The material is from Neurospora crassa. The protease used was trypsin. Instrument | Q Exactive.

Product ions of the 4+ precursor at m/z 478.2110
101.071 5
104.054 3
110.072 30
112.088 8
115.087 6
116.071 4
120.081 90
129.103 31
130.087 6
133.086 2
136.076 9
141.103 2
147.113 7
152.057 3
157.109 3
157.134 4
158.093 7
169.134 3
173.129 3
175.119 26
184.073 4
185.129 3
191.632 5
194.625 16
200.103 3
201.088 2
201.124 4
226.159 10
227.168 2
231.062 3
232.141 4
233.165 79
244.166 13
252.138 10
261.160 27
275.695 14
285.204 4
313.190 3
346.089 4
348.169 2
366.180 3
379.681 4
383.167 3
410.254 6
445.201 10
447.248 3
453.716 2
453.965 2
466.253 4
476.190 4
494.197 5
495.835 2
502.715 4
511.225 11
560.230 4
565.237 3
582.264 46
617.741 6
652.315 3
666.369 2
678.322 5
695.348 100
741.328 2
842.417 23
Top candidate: RKPPVDDDMAS[+79.9663]DDGRR
How sure: 0.99
Modifications: phosphorylation on S11; Formula: C72H121N26O31PS; Calculated monoisotopic mass: 1908.8149 Da; Bonds covered: 6 of 15; Protein match: Oxysterol binding protein 1 (NCU00579, V5IQK7); Taxon: Neurospora crassa; Order not shown by the fragments: R1-K2, P4-D8, M9-D12, G14-R15
Fragment assignments:
m/z 104.054: immonium M
m/z 112.088: immonium R-NH3
m/z 130.087: y3³⁺
m/z 157.109: y1-H2O
m/z 158.093: y1-NH3
m/z 175.119: y1
m/z 191.632: b3²⁺
m/z 194.625: y3²⁺
m/z 252.138: y4²⁺
m/z 285.204: b2
m/z 379.681: y7-H3PO4²⁺
m/z 445.201: y8-H3PO4²⁺
m/z 453.716: p-H3PO4⁴⁺
m/z 453.965: p-H3PO4⁴⁺+i
m/z 494.197: y8²⁺
m/z 502.715: y9-H3PO4²⁺
m/z 560.230: y10-H3PO4²⁺
m/z 617.741: y11-H3PO4²⁺
m/z 741.328: b14-H3PO4²⁺